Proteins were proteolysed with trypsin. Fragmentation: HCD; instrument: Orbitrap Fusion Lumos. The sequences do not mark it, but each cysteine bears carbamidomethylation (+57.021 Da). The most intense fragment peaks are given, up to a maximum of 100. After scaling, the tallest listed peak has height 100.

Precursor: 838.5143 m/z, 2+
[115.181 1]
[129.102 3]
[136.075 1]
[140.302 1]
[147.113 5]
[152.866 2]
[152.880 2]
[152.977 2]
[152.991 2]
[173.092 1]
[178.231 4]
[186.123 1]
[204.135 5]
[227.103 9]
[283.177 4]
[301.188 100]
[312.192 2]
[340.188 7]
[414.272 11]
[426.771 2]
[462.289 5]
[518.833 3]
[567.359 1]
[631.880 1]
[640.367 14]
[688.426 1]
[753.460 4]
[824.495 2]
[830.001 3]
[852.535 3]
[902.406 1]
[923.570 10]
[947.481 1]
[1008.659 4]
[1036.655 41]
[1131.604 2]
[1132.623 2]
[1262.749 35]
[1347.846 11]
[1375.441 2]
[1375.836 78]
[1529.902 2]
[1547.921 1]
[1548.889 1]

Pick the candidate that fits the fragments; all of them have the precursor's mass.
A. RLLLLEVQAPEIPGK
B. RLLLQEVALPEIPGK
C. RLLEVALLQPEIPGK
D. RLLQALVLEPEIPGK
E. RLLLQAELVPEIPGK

Answer: B
The number of matched b and y ions is 13 for A, 19 for B, 13 for C, 13 for D and 16 for E.

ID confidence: almost certain, 99%
Fragment assignments: 301.188 y3, 1375.836 b12, 1036.655 b9, 1262.749 b11, 640.367 y6, 414.272 y4, 1347.846 a12, 923.570 b8, 227.103 int(PE), 340.188 int(LPE), 462.289 b8^2, 204.135 y2, 147.113 y1, 283.177 y3-H2O, 1008.659 a9, 753.460 b6, 852.535 b7, 129.102 y1-H2O, 830.001 prec-NH3^2, 518.833 b9^2, 824.495 y8, 426.771 b7^2, 1529.902 b14, 631.880 b11^2, 688.426 b12^2, 567.359 b10^2, 186.123 y2-H2O